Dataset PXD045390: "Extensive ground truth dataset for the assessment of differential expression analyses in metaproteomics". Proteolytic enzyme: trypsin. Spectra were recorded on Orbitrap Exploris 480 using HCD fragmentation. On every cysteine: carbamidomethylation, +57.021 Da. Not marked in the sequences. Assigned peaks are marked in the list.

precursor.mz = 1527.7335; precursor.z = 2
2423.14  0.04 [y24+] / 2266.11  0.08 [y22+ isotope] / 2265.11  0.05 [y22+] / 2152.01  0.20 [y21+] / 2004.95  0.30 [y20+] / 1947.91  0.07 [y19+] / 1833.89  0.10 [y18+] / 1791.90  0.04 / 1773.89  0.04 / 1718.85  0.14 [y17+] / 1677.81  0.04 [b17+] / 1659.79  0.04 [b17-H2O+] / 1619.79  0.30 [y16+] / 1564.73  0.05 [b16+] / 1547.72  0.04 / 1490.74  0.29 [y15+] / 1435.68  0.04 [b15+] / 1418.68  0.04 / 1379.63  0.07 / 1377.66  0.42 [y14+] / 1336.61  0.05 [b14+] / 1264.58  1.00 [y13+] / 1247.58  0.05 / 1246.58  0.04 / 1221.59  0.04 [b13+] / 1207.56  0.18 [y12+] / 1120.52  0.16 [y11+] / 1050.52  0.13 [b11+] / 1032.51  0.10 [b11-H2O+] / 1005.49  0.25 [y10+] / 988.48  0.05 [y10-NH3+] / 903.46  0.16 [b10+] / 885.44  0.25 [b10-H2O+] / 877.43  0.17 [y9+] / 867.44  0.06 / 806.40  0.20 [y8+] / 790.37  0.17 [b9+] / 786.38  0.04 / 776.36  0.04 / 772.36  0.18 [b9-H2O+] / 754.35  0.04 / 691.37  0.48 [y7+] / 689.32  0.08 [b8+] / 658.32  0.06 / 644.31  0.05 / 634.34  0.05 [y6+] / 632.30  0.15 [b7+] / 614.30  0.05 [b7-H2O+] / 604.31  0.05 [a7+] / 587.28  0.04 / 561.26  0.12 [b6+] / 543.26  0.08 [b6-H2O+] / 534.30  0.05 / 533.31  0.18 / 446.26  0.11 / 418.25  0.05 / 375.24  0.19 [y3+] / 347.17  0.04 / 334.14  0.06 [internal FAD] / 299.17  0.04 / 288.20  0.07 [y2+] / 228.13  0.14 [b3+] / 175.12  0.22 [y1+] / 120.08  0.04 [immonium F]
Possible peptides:
1) GAVFADAGTLFGNDVELLGSDQADGTSASLR (98%)
Precursor mass error: -1.7 ppm
Bond coverage: 24 of 30
Order taken from the database: G1-V3, F4-D6, T26-A28